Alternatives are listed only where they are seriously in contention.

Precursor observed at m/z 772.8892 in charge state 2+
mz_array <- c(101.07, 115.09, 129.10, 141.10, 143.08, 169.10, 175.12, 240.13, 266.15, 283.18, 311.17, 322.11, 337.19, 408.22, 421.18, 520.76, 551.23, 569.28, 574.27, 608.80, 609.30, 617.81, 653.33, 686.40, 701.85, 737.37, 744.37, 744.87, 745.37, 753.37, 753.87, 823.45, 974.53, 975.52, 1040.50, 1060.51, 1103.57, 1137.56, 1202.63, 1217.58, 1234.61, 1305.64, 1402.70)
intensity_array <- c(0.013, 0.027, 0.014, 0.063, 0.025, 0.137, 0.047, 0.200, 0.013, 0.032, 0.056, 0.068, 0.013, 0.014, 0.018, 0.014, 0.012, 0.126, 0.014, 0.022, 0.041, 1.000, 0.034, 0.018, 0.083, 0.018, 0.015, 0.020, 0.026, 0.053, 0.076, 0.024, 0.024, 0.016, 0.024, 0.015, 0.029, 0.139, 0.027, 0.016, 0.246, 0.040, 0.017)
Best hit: AAPAPPGC(cam)HQNGVIR 99%
Formula: C65H105N23O19S
Calculated monoisotopic mass: 1543.7678 Da
Precursor mass error: -2.5 ppm
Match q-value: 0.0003
Organism: Mus musculus
Fragment matches: 617.81 -> y11++, 1234.61 -> y11, 240.13 -> b3, 1137.56 -> y10, 169.10 -> AP internal, 569.28 -> y10++, 701.85 -> y13++, 141.10 -> AP-CO internal, 311.17 -> b4, 175.12 -> y1, 609.30 -> y11-NH3++, 1305.64 -> y12, 653.33 -> y12++, 283.18 -> a4, 115.09 -> a2, 143.08 -> b2, 823.45 -> y7, 1040.50 -> y9, 686.40 -> y6, 737.37 -> y14++, 1402.70 -> y13, 1217.58 -> y11-NH3, 520.76 -> y9++, 408.22 -> b5, 101.07 -> immonium Q, 337.19 -> APAP internal, 266.15 -> PAP internal

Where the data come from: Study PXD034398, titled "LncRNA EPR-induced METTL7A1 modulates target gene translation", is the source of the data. Species sampled: Mus musculus. Anti-FLAG immunoaffinity purification from lysates of NMuMG cells stably expressing FLAG-METTL7A1 or empty vector; proteins analysed by LC-MS/MS on a Q Exactive. Proteolysis was carried out with trypsin. The peptides were measured on Q Exactive.